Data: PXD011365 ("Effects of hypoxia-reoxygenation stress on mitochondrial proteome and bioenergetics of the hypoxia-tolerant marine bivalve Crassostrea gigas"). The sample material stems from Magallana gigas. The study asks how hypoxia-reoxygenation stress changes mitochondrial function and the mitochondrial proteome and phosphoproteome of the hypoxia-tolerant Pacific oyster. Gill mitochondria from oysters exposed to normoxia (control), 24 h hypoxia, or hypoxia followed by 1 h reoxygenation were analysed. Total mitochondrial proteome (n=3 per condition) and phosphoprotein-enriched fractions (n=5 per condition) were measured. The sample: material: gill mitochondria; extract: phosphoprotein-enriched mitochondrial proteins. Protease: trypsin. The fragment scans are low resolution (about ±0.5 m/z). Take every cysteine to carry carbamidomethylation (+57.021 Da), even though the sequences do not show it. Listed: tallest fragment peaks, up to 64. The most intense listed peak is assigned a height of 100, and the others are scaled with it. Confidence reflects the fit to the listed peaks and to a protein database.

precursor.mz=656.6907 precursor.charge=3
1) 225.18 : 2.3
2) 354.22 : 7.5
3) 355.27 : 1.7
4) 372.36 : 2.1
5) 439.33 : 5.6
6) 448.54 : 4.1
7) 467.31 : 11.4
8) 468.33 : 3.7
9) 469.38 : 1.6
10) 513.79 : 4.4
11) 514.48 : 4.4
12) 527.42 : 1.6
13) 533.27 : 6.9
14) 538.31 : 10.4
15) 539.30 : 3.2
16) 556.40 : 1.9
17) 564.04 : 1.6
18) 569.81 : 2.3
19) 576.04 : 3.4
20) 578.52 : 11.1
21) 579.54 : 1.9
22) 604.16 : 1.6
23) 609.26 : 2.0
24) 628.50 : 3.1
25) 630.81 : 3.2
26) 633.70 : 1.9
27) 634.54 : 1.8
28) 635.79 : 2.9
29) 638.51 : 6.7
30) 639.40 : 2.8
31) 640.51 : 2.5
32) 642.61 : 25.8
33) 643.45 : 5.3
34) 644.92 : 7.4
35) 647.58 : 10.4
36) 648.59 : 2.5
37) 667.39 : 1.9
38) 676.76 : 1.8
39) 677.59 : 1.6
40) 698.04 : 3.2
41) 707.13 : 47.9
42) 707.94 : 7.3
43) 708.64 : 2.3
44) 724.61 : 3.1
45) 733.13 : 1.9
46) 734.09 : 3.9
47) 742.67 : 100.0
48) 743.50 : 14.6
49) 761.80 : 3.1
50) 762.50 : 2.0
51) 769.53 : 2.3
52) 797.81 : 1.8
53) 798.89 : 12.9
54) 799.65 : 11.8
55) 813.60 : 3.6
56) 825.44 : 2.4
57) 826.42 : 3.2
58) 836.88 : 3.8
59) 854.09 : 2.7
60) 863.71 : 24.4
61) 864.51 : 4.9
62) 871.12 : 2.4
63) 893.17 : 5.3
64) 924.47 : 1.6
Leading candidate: EIEIAEQEMPGLIALRR
Est. probability: 99%
Formula: C85H146N24O27S
Theoretical neutral mass: 1967.0510 Da
Explained intensity: 62%
Observed mass: 1967.050 Da
Order not fixed by the main ion series: E1-I2, P10-L12, I13-R17
Interpreted peaks:
* 225.18 = b2-H2O
* 354.22 = b3-H2O
* 355.27 = b3-H2O iso1
* 372.36 = b3
* 448.54 = y8^2+
* 467.31 = b4-H2O
* 468.33 = b4-H2O iso1
* 513.79 = y9^2+
* 538.31 = b5-H2O
* 539.30 = b5-H2O iso1
* 578.52 = y10^2+
* 628.50 = y5
* 642.61 = y11^2+
* 707.13 = y12^2+
* 742.67 = y13^2+
* 798.89 = y14^2+
* 813.60 = b7
* 863.71 = y15^2+